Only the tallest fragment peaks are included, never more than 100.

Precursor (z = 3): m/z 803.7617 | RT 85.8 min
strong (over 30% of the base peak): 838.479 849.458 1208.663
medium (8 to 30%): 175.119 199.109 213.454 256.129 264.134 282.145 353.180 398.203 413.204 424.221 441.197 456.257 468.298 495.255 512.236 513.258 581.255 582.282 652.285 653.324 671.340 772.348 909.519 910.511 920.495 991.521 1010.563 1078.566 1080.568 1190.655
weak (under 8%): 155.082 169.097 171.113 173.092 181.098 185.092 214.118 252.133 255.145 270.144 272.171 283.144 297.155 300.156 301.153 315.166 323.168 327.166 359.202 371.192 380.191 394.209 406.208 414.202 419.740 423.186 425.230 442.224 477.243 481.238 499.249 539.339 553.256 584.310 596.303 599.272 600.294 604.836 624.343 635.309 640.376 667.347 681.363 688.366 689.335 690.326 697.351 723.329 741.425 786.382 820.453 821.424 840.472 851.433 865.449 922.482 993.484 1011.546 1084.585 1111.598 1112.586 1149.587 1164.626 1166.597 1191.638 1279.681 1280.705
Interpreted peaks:
175.119: y1+
272.171: y2+
468.298: y4+
539.339: y5+
640.376: y6+
741.425: y7+
838.479: y8+
419.740: y8++
909.519: y9+
1010.563: y10+
1111.598: y11+
1208.663: y12+
604.836: y12++
1279.681: y13+
214.118: b3+
315.166: b4+
689.335: b8+
255.145: y2-NH3+
820.453: y8-H2O+
1190.655: y12-H2O+
1191.638: y12-NH3+
297.155: b4-H2O+
398.203: b5-H2O+
499.249: b6-H2O+
600.294: b7-H2O+
671.340: b8-H2O+
252.133: TAP-H2O internal
270.144: TAP internal
282.145: PTT-H2O internal
300.156: PTT internal
371.192: TTAP internal
Call: AAATTTTAPATATAPTTAPTTAPVPR - 0.99
Molecular formula: C103H173N29O37
Error: +3.5 ppm
Intensity explained: 41%
Bonds covered: 15 of 25
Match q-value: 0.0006
Protein match: 3'-5' exonuclease domain-containing protein (CHLRE_16g672100v5, A0A2K3CVN6)
Protein positions: 719-744
Organism: Chlamydomonas reinhardtii
Precursor neutral mass: 2408.263 Da

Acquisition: In terms of species, the sample is from Chlamydomonas reinhardtii. Experimental condition: material: cells; extract: N-terminal peptides enriched by strong cation exchange; mix: wild type (light label) and metacaspase mutant (heavy label). Enzyme used for proteolysis: trypsin. Spectra were acquired by HCD fragmentation; the instrument was Q Exactive HF.